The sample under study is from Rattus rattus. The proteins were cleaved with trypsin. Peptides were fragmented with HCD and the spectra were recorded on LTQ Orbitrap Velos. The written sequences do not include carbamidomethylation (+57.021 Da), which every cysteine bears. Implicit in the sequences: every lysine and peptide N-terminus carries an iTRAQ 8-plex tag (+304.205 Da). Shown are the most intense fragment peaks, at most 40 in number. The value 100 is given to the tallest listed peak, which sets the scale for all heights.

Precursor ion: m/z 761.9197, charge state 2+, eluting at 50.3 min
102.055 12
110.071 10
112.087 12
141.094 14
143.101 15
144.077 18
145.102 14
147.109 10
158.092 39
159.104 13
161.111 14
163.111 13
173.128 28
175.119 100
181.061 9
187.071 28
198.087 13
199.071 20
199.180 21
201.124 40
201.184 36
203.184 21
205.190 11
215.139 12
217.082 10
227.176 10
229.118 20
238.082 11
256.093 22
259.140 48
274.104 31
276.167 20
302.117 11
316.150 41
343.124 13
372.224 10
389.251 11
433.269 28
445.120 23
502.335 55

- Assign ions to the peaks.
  {"175.119": "y1", "276.167": "y2", "389.251": "y3", "502.335": "y4", "433.269": "b1", "158.092": "y1-17", "259.140": "y2-17", "372.224": "y3-17", "256.093": "int(SGE-18)", "274.104": "int(SGE)", "316.150": "int(SID)", "102.055": "E immonium", "112.087": "R-17 immonium"}

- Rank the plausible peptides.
  QSGESIDIITR (confident)

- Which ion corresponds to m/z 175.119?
  m/z 175.119 represents y1, namely the last residue (R), charge 1+.

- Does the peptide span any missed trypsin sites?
  None present.

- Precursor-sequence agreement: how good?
  The calculated value is m/z 761.9225, and the resulting error is -3.7 ppm.

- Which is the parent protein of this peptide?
  DNA damage-binding protein 1 (Ddb1, Q9ESW0, Rattus norvegicus), residues 93 to 103.